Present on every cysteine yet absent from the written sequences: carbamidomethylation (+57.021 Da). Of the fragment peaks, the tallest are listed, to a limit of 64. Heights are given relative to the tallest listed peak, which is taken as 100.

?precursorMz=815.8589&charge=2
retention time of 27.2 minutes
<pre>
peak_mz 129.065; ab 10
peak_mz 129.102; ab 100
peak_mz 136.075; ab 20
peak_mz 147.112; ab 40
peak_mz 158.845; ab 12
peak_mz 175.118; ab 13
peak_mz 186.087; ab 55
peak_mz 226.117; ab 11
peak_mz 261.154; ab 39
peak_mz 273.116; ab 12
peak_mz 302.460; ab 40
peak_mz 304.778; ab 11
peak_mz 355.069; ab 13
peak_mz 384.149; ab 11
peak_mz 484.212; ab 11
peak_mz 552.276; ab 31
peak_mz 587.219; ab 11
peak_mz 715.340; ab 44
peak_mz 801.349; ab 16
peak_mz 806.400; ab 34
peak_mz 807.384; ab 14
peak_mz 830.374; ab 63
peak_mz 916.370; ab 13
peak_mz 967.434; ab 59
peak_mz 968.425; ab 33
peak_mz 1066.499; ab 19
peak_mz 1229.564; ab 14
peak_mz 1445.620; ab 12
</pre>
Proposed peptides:
1. GQSEYVHN[+0.9840]YYQNK (firm)
Precursor mass error: -1.7 ppm | Bonds covered: 10 of 12 | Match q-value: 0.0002 | Protein match: Uncharacterized protein (A0A7M7G0T6) | Observed mass: 1629.703 Da
Labelled peaks: 129.102 y1-H2O, 136.075 immonium Y, 147.112 y1, 186.087 b2, 261.154 y2, 273.116 b3, 384.149 b4-H2O, 484.212 y7++, 552.276 y4, 715.340 y5, 801.349 b7, 830.374 y6, 916.370 b8, 967.434 y7, 1066.499 y8, 1229.564 y9, 1445.620 y11

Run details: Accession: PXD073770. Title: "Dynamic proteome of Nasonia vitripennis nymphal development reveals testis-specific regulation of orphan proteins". Organism: Nasonia vitripennis. The sample was digested using trypsin. The peptides were measured on Q Exactive HF.